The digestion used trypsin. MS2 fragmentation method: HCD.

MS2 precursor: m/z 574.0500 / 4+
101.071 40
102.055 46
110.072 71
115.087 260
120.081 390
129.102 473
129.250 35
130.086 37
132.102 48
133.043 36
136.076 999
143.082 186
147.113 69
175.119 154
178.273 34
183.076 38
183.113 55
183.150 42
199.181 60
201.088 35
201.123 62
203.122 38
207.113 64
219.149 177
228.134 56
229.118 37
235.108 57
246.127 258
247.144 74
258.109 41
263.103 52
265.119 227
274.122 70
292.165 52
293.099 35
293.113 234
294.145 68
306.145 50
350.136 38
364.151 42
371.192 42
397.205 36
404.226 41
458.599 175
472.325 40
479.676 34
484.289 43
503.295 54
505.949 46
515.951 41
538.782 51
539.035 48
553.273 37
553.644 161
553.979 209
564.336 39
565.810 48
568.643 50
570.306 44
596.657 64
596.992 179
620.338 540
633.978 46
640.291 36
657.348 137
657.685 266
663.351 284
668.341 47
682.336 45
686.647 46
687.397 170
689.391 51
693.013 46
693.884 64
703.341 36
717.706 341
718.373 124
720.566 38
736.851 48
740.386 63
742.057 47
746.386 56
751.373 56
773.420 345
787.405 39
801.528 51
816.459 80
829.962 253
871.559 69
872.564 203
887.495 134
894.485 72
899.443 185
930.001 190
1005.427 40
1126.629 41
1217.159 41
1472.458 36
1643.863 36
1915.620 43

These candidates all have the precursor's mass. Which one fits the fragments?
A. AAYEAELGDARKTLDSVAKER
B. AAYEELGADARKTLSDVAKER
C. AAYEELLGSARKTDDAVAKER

A, namely AAYEAELGDARKTLDSVAKER.

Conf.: 99%
Fragment assignments: 102.055 -> immonium E | 115.087 -> a2 | 136.076 -> immonium Y | 143.082 -> b2 | 175.119 -> y1 | 183.076 -> int EA-H2O | 201.088 -> int EA | 201.123 -> int LD-CO | 207.113 -> int AY-CO | 229.118 -> int LD | 235.108 -> int AY | 265.119 -> int YE-CO | 293.113 -> int YE | 306.145 -> b3 | 364.151 -> int AYE | 371.192 -> int AELG | 458.599 -> y12^3 | 503.295 -> y4 | 515.951 -> y14^3 | 553.644 -> y15^3 | 553.979 -> y15^3 13C | 596.657 -> y16^3 | 620.338 -> y17^3 | 663.351 -> y18^3 | 687.397 -> y12^2 | 689.391 -> y6 | 717.706 -> y19^3 | 773.420 -> y14^2 | 829.962 -> y15^2 | 894.485 -> y16^2 | 930.001 -> y17^2